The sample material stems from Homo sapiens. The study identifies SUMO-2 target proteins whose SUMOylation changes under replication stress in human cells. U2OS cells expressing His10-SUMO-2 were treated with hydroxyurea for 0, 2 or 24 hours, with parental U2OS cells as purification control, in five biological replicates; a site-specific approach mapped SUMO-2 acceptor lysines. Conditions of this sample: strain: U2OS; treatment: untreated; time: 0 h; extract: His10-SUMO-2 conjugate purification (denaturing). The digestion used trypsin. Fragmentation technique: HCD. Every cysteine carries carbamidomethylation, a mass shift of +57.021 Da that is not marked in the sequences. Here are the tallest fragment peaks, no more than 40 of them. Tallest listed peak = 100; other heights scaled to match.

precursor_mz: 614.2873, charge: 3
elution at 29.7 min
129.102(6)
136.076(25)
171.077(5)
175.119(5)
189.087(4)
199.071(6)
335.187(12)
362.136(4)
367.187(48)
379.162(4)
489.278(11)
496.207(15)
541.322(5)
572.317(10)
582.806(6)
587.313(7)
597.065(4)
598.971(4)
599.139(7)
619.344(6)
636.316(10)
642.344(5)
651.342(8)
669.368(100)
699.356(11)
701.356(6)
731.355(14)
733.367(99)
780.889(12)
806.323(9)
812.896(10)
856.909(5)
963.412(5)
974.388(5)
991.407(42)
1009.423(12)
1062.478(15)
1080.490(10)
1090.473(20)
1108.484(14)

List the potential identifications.
ESYCQRQGVPM(ox)NSLR
Match probability: 0.99
Not ruled out: none in contention

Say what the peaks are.
136.076 → imm. Y
175.119 → y1
189.087 → a2
199.071 → b2-H2O
335.187 → y6-CH4SO(2+)
362.136 → b3-H2O
367.187 → y6(2+)
489.278 → y4
496.207 → b8-H2O(2+)
572.317 → y5-CH4SO
587.313 → y10(2+)
619.344 → y11-CH4SO(2+)
636.316 → y5
642.344 → y11-H2O(2+)
651.342 → y11(2+)
669.368 → y6-CH4SO
699.356 → y12-CH4SO(2+)
731.355 → y12(2+)
733.367 → y6
780.889 → y13-CH4SO(2+)
806.323 → b6-H2O
812.896 → y13(2+)
991.407 → b8-H2O
1009.423 → b8
1080.490 → a9
1090.473 → b9-H2O
1108.484 → b9